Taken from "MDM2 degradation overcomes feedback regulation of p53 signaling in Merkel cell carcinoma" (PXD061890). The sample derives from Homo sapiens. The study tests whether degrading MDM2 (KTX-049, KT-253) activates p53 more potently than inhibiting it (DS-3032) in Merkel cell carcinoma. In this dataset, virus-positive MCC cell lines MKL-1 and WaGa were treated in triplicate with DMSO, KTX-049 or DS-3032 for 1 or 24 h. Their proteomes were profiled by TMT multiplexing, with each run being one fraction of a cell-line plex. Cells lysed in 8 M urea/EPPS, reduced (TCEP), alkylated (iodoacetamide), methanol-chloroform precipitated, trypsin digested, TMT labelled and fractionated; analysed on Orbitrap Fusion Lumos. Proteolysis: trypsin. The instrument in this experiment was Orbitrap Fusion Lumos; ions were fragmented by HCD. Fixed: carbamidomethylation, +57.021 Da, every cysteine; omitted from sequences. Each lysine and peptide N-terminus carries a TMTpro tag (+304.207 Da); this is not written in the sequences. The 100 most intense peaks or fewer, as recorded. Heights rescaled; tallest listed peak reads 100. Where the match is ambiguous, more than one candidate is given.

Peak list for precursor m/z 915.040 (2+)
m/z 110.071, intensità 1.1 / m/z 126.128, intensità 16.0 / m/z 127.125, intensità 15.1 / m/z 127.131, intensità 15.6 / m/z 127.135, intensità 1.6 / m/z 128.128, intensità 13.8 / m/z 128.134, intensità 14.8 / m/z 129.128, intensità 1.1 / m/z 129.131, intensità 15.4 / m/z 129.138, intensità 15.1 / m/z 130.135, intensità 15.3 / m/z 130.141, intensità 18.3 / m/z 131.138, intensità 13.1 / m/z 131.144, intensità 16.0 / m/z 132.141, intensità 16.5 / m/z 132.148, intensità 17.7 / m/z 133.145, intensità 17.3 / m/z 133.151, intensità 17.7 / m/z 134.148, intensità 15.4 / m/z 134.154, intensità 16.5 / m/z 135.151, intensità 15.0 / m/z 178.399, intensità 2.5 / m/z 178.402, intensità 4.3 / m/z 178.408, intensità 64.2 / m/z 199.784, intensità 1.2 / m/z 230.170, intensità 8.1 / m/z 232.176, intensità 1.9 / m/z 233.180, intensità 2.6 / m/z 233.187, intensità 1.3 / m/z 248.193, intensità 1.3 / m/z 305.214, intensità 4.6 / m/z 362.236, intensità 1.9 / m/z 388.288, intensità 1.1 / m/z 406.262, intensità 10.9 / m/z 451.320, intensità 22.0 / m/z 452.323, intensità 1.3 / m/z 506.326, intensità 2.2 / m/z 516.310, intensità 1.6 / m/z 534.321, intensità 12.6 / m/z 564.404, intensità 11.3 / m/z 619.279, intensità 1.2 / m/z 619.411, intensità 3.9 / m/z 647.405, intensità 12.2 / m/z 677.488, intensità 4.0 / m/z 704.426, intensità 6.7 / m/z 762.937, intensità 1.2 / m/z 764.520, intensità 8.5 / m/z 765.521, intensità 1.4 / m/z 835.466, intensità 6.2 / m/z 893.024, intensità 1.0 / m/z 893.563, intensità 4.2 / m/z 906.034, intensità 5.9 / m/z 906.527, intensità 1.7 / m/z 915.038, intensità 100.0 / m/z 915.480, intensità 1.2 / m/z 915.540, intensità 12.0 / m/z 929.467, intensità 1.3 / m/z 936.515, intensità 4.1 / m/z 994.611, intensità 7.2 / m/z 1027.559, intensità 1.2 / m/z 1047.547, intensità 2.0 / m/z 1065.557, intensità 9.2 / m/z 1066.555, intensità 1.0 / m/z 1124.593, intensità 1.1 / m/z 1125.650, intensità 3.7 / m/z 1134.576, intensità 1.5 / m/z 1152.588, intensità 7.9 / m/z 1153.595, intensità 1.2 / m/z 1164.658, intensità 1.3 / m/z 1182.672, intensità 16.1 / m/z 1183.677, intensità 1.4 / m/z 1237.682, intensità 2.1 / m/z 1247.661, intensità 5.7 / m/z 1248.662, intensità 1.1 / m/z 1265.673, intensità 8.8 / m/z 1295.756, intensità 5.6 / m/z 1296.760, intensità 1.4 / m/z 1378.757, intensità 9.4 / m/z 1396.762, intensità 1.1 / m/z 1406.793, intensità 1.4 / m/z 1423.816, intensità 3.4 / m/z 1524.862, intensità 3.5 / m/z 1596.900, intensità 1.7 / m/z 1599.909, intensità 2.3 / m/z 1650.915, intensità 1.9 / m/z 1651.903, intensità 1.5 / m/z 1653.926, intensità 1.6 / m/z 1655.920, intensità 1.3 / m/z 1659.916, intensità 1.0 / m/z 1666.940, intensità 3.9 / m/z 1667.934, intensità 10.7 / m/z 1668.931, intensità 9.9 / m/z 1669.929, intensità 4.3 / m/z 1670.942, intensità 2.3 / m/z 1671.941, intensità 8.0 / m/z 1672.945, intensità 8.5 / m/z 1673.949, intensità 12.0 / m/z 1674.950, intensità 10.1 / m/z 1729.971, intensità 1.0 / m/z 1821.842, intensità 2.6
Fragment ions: y1 +K 451.320; y2 +L 564.404; y3 +L 677.488; y4 +S 764.520; y5 +E 893.563; y6 +T 994.611; y7 +M 1125.650; y8 +G 1182.672; y9 +I 1295.756; y10 +Q 1423.816; b1 +T 406.262; b2 +Q 534.321; b3 +I 647.405; b4 +G 704.426; b5 +M 835.466; b6 +T 936.515; b7 +E 1065.557; b8 +S 1152.588; b9 +L 1265.673; b10 +L 1378.757; y8-H2O 1164.658; y10-NH3 1406.793; b2-H2O 516.310; b7-H2O 1047.547; b8-H2O 1134.576; b9-H2O 1247.661; a2 506.326; a3 619.411; a8 1124.593; a9 1237.682; prec-H2O^2+ 906.034; prec^2+ 915.038; whole tag 305.214; tag reporter 126.128; tag reporter 127.125; tag reporter 127.131; tag reporter 127.135; tag reporter 128.128; tag reporter 128.134; tag reporter 129.128; tag reporter 129.131; tag reporter 129.138; tag reporter 130.135; tag reporter 130.141; tag reporter 131.138; tag reporter 131.144; tag reporter 132.141; tag reporter 132.148; tag reporter 133.145; tag reporter 133.151; tag reporter 134.148; tag reporter 134.154; tag reporter 135.151; y1 isotope 452.323; y4 isotope 765.521; prec^2+ isotope 915.540; b7 isotope 1066.555; b8 isotope 1153.595; y8 isotope 1183.677; b9-H2O isotope 1248.662; y9 isotope 1296.760
Sequences that fit:
1. TQIGMTESLLK | secure
Modified residues: only the fixed ones
Cleavages seen: 10 of 10
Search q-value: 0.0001
Observed mass: 1828.065 Da
Residues the ladder does not order: none